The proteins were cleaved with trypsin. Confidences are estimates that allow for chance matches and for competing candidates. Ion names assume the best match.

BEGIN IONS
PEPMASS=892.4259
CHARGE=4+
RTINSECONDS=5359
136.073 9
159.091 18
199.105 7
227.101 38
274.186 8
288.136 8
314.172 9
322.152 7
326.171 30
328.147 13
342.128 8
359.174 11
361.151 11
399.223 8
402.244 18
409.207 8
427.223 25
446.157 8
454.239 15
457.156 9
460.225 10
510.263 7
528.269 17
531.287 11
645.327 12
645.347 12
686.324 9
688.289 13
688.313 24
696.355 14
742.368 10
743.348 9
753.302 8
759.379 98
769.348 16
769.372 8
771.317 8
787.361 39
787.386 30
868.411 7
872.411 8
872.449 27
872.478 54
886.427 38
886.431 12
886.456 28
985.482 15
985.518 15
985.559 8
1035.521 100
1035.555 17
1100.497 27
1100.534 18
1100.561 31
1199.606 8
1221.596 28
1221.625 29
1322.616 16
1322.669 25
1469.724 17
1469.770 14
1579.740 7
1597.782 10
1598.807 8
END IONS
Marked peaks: [(136.073, "imm. Y"), (159.091, "imm. W"), (199.105, "b2"), (227.101, "internal-PE"), (274.186, "y2"), (288.136, "internal-TW"), (314.172, "internal-VVD"), (326.171, "internal-PEV"), (328.147, "b3"), (342.128, "internal-DPE"), (359.174, "internal-C[Carbamidomethyl]VV"), (361.151, "internal-VTC[Carbamidomethyl]"), (399.223, "a4"), (402.244, "y3"), (409.207, "b4-H2O"), (427.223, "b4"), (457.156, "internal-DDPE"), (460.225, "internal-VTC[Carbamidomethyl]V"), (510.263, "b5-H2O"), (528.269, "b5"), (531.287, "y4"), (645.327, "y5"), (688.289, "b6"), (759.379, "y6"), (769.348, "b7-H2O"), (787.361, "b7"), (868.411, "b8-H2O"), (872.449, "y7"), (886.431, "b8"), (985.518, "b9"), (1035.521, "y8"), (1100.534, "b10"), (1199.606, "b11"), (1221.596, "y9"), (1322.669, "y10"), (1469.724, "y11"), (1579.740, "y12-H2O"), (1597.782, "y12")]
Call: TPEVTC[Carbamidomethyl]VVVDVSQDDPEVQFTWYINNEQVR
Certainty: firm
Close rivals: none found
Molecular formula: C156H236N40O54S
Matched intensity: 62%
Observed mass: 3565.674 Da
Residues the ladder does not order: T1-P2, S12-V18, V29-R30